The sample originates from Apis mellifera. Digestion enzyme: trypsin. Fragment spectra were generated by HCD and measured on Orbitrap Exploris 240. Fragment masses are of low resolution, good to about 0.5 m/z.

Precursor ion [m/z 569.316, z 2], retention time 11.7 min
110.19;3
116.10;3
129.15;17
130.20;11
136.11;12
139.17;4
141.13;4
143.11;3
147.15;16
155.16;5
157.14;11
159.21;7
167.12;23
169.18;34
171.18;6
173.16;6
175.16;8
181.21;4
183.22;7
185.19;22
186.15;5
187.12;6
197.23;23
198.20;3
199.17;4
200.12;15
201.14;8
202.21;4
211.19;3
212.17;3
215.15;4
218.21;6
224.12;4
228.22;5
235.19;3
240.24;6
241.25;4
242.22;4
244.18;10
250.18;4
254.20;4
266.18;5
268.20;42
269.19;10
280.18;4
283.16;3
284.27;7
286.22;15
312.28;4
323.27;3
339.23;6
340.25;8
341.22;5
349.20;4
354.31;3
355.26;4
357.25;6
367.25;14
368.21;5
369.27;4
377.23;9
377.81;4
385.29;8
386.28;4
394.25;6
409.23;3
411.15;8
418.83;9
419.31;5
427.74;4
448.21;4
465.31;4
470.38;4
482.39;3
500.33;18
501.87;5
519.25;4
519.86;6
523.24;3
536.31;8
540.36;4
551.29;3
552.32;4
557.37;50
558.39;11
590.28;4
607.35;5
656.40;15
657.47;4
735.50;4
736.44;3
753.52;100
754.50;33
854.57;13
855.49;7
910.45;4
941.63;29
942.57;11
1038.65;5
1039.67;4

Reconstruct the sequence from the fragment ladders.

Since the precursor at m/z 569.316 has charge 2+, its neutral mass is 1136.617 Da.

We read the y series from the C-terminus, starting from water plus a proton (19.018):
y1 147.15: +128.13 = K/Q
y2 218.21: +71.06 = A
y(n) 500.33: +282.12 = a gap, not read here
y(n) 557.37: +57.04 = G
y(n) 656.40: +99.03 = V
y(n) 753.52: +97.12 = P
y(n) 854.57: +101.05 = T
y(n) 941.63: +87.06 = S
y(n) 1038.65: +97.02 = P
Step from the last y ion to MH+: 98.97 = V

From a start of one proton (1.007), the b ions read from the N-terminal end:
b2 197.23: +196.22 = a gap that may be P + V (this step gives no order)
b3 284.27: +87.04 = S
b4 385.29: +101.02 = T
b(n) 735.50: +350.21 = a gap, not read here

Joining the ladders at b 735.50 and y 500.33: 97.20 = P
Joining the ladders at b 735.50 and y 218.21: 184.92 = a gap that may be A + N, or G + K/Q (this step gives no order)

Reading, N- to C-terminus: VPSTPVGP{184.92}A(K/Q) (unresolved stretches are given as masses).

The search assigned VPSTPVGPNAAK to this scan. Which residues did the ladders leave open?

- NA: calculated 185.080, observed 184.92
The whole peptide comes to 1136.619 Da, against 1136.617 measured.

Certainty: 0.98
What each peak is: {"753.52": "y8", "557.37": "y6", "169.18": "a2", "754.50": "y8 iso1", "941.63": "y10", "197.23": "b2", "500.33": "y5", "129.15": "y1-H2O", "147.15": "y1", "200.12": "y2-H2O", "656.40": "y7", "367.25": "b4-H2O", "854.57": "y9", "942.57": "y10 iso1", "558.39": "y6 iso1", "377.23": "y8 2+", "418.83": "y9-H2O 2+", "385.29": "b4", "855.49": "y9 iso1", "284.27": "b3", "357.25": "a4", "218.21": "y2", "1038.65": "y11", "266.18": "b3-H2O", "368.21": "b4-H2O iso1", "540.36": "y6-NH3", "735.50": "b8", "1039.67": "y11 iso1", "657.47": "y7 iso1"}